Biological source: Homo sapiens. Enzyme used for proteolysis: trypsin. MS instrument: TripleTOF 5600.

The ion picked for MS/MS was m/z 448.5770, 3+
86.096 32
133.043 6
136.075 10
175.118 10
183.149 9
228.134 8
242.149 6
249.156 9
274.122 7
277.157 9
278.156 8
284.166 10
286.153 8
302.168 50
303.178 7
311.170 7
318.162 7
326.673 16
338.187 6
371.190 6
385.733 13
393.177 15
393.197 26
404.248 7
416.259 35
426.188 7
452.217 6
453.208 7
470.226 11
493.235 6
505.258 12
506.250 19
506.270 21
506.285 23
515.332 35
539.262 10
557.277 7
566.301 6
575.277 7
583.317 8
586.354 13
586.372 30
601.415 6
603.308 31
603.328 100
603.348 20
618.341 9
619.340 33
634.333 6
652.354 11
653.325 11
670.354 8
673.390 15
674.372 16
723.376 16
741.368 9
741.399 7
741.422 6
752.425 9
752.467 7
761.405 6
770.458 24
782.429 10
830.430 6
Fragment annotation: [(603.328, "y5"), (302.168, "y5^2"), (86.096, "immonium L/I"), (393.197, "y3"), (506.270, "y4"), (674.372, "y6"), (723.376, "b7-H2O"), (653.325, "b6-NH3"), (652.354, "b6-H2O"), (175.118, "y1"), (670.354, "b6"), (583.317, "b5"), (741.399, "b7"), (453.208, "b4-NH3"), (338.187, "b3-H2O"), (452.217, "b4-H2O"), (761.405, "y7"), (566.301, "b5-NH3")]
Leading candidate: QNINLSAPIMSR
Reliability: near certain
Calculated monoisotopic mass: 1342.7027 Da
Explained intensity: 38%
Backbone bonds with an ion: 6 of 11
Organism: Homo sapiens
Neutral mass: 1342.709 Da
Residues the ladder does not order: Q1-L5, M10-S11